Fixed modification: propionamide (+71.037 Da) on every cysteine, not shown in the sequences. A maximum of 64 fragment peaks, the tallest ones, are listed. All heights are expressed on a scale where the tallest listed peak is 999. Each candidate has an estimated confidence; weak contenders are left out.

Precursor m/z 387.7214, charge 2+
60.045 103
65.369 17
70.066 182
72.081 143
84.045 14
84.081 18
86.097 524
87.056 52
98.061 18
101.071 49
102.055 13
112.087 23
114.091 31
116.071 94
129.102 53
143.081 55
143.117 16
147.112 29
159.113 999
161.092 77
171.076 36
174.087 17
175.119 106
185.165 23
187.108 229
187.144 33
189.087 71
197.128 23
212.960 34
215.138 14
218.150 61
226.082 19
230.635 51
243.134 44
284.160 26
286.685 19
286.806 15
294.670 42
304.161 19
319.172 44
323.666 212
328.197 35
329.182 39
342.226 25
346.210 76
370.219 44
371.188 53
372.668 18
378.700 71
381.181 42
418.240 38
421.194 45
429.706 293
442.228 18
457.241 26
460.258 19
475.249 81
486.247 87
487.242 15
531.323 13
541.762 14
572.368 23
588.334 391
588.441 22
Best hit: SVLEQAK, 0.90
Chemical formula: C33H59N9O12
Theoretical neutral mass: 773.4283 Da
Protein match: Heat shock 70 kDa protein 4 (HSPA4, E1BBY7)
Position in protein: 323-329
Protein's organism: Bos taurus
Measured neutral mass: 773.428 Da
Order taken from the database: S1-V2
Fragment annotation:
a1+ 60.05
immonium V 72.08
immonium E-H2O 84.05
immonium K-NH3 84.08
immonium L/I 86.10
immonium Q 101.07
immonium E 102.06
y1-H2O+ 129.10
y1+ 147.11
a2+ 159.11
b2+ 187.11
int(LE-CO) 215.14
y2+ 218.15
int(LE) 243.13
y5++ 294.67
y3-H2O+ 328.20
y3-NH3+ 329.18
y3+ 346.21
int(LEQA) 442.23
y4-H2O+ 457.24
y4+ 475.25
y5+ 588.33

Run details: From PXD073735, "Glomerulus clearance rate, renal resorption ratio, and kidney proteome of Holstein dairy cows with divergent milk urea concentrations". The sample originates from Bos taurus. Cleaved with trypsin. Spectrometer: Q Exactive HF.